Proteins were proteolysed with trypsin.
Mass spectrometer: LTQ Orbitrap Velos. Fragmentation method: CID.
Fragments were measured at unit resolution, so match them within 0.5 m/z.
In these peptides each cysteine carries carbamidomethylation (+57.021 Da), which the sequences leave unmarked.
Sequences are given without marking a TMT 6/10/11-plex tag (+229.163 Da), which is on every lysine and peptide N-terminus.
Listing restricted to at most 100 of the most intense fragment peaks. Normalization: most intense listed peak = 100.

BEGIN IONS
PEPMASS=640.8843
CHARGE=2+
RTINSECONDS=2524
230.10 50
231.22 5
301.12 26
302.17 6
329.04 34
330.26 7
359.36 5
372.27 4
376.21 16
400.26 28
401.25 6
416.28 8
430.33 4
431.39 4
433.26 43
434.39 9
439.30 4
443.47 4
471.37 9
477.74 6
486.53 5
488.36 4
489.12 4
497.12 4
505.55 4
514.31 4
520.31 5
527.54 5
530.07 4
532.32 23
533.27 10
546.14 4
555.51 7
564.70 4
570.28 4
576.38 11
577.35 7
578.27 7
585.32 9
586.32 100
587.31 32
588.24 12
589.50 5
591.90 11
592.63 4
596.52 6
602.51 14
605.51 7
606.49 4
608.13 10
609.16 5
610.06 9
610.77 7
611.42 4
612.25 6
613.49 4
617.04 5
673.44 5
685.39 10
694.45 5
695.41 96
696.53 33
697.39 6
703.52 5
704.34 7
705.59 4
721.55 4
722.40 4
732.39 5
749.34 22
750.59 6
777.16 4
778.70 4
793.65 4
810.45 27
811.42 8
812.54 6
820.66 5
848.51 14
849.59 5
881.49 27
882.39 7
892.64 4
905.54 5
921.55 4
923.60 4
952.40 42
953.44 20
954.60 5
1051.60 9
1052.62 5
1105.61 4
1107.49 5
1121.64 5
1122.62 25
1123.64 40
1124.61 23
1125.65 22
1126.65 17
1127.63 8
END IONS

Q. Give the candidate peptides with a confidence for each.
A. VAADYVGK (0.99)

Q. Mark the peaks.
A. 301.12 is a1; 329.04 is b1; 372.27 is a2; 376.21 is y1; 400.26 is b2; 401.25 is b2 isotope; 416.28 is y2-NH3; 433.26 is y2; 434.39 is y2 isotope; 471.37 is b3; 514.31 is y3-H2O; 532.32 is y3; 533.27 is y3 isotope; 586.32 is b4; 587.31 is b4 isotope; 695.41 is y4; 696.53 is y4 isotope; 749.34 is b5; 810.45 is y5; 811.42 is y5 isotope; 848.51 is b6; 849.59 is b6 isotope; 881.49 is y6; 882.39 is y6 isotope; 905.54 is b7; 952.40 is y7; 953.44 is y7 isotope

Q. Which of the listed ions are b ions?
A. b1, b2, b3, b4, b5, b6 and b7.

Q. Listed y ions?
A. y1, y2, y3, y4, y5, y6 and y7.

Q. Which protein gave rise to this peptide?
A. protein disulfide-isomerase (PECAL_4P27180, A0A8J2X553), residues 257 to 264 (other genes whose proteins hold it: 3).